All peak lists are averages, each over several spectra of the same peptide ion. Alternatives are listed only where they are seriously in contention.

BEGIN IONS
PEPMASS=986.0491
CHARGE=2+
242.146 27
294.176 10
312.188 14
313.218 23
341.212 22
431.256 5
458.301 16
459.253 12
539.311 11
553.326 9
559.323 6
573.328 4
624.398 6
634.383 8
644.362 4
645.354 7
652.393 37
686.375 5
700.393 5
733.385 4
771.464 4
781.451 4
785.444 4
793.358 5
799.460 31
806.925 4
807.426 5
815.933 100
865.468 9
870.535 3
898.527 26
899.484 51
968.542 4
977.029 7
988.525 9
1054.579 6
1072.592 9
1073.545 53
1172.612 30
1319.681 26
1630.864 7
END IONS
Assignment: IGAVPTLFVSSPSAADAVLR [almost certain]
Modified residues: none
Molecular formula: C89H147N23O27
Theoretical neutral mass: 1970.0837 Da
Intensity explained: 91%
Bonds covered: 10 of 19
Protein: Indolin-2-one monooxygenase (CYP71C2, Q43255)
Species: Zea mays
Order taken from the database: I1-A3, P5-T6, P12-A14, A17-R20
Assignments: y16++ at 815.933; y11 at 1073.545; y9 at 899.484; b7 at 652.393; b8 at 799.460; y12 at 1172.612; b3 at 242.146; b9 at 898.527; y13 at 1319.681; a4 at 313.218; b4 at 341.212; y4 at 458.301; int(PTL) at 312.188; int(PTLF) at 459.253; b6 at 539.311; int(PTL-H2O) at 294.176; b11 at 1072.592; y17++ at 865.468; b7-H2O at 634.383; int(PTLFVS) at 645.354; precursor-H2O++ at 977.029; y16 at 1630.864; a7 at 624.398; b11-H2O at 1054.579; y16-NH3++ at 807.426; y6 at 644.362; y16-H2O++ at 806.925; a8 at 771.464; y5 at 573.328; b8-H2O at 781.451; a9 at 870.535

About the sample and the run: Derived from Zea mays. Fragmentation mode: CID.